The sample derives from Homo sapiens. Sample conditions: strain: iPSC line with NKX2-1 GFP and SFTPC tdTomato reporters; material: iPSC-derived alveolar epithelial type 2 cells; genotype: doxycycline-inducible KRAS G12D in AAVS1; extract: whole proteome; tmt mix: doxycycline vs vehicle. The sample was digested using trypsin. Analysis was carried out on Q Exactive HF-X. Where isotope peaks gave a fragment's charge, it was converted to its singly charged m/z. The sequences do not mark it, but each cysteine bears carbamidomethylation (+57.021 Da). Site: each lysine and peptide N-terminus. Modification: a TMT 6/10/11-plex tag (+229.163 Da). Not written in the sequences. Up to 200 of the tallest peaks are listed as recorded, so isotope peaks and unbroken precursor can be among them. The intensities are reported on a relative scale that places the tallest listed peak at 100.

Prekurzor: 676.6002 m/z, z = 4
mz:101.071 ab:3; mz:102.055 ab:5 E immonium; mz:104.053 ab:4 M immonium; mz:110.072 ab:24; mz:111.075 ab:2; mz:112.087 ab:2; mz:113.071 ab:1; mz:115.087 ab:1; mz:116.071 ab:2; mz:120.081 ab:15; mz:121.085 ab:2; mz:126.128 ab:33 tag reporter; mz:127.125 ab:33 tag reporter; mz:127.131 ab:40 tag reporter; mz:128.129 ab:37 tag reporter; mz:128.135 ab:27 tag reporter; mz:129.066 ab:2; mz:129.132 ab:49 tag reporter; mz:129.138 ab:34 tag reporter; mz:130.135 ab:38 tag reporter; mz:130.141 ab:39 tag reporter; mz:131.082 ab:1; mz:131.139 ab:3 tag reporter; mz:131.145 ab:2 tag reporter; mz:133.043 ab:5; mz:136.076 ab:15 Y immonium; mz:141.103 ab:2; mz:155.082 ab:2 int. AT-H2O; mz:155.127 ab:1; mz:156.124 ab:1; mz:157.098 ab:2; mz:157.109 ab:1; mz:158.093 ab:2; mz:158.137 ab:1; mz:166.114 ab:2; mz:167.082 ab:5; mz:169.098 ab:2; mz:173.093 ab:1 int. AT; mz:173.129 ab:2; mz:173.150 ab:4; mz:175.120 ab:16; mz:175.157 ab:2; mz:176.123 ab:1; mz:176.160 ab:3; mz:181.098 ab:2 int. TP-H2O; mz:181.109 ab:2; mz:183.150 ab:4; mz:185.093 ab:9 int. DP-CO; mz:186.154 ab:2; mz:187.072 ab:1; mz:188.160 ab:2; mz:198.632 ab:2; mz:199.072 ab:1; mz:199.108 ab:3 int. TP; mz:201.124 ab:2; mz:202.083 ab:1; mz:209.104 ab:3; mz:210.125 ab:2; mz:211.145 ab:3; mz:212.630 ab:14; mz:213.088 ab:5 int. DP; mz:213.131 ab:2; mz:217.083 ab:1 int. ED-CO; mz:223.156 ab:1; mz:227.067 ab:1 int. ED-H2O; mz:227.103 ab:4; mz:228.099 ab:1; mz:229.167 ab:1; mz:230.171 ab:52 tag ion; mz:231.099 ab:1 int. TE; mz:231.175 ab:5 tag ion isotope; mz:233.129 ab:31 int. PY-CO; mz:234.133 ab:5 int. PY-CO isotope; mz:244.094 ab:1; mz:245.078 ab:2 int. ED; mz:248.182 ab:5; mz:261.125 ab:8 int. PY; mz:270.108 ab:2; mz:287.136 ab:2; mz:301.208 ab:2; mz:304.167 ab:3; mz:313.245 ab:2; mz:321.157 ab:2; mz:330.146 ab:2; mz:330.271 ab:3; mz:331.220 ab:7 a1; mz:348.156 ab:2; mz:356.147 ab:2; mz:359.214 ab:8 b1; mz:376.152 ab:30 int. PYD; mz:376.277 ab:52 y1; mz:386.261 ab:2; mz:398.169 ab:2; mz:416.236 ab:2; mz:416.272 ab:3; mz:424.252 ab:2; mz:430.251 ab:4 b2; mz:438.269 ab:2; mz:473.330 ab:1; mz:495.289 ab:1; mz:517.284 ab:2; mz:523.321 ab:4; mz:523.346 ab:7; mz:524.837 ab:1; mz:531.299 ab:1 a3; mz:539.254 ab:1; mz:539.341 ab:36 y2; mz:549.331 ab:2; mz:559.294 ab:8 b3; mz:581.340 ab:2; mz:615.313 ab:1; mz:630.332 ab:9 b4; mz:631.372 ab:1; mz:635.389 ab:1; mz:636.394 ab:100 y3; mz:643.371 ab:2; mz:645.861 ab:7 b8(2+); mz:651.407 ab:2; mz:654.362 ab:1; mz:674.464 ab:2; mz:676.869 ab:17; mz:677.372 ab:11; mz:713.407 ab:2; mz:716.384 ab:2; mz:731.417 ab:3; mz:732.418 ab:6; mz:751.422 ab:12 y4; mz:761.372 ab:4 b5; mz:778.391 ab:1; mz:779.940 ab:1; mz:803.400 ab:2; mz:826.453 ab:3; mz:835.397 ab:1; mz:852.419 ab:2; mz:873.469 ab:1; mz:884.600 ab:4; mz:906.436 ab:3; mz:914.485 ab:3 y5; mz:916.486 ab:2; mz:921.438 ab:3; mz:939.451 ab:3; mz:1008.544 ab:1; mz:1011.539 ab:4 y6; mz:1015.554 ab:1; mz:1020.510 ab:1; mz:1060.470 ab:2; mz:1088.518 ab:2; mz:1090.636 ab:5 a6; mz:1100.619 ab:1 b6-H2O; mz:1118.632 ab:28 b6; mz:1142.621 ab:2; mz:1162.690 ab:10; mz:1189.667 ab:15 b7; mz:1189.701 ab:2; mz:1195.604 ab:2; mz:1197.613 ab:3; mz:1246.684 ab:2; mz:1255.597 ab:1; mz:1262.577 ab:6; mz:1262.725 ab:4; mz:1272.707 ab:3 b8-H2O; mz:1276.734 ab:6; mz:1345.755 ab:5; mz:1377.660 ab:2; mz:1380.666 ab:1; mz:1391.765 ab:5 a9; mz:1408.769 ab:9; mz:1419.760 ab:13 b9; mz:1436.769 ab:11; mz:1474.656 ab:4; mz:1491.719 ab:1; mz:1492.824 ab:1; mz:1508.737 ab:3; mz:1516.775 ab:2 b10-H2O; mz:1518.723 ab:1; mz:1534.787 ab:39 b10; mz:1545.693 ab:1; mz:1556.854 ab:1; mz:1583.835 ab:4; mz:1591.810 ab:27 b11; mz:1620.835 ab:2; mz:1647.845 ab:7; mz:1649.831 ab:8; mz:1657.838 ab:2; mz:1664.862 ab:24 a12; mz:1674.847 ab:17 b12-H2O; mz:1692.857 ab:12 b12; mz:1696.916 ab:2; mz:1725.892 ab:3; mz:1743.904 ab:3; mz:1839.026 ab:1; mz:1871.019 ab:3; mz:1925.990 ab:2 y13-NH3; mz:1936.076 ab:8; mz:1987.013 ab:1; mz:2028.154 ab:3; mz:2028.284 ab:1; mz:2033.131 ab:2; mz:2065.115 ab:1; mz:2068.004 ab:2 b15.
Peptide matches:
1. EAEAMKATEDGTPYDPYK (99%)
Elemental formula: C111[13C]12H190N23[15N]3O39S
Error: -0.0 ppm
Explained intensity: 69%
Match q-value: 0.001
Protein match: Oxysterol-binding protein 1 (OSBP, P22059)